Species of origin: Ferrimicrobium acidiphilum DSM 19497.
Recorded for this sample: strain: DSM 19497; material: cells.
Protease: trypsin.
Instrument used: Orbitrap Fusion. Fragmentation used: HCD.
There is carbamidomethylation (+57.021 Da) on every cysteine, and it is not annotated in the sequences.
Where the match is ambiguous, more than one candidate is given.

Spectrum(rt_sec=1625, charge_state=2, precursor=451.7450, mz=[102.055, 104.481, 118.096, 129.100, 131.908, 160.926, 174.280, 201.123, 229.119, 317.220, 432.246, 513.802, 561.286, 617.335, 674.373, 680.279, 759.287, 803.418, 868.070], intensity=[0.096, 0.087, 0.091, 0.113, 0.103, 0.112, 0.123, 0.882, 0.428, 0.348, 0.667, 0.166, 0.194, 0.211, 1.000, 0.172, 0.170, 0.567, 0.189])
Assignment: VELEAKVD (0.99)
Modifications: none; Calculated monoisotopic mass: 901.4757 Da; Cleavages seen: 4 of 7; Source protein: Keratin, type II cytoskeletal 5 (KRT5, P13647); Organism: Homo sapiens
Marked peaks: 102.055 Imm-E, 201.123 a2, 229.119 b2, 432.246 y4, 561.286 y5, 674.373 y6, 803.418 y7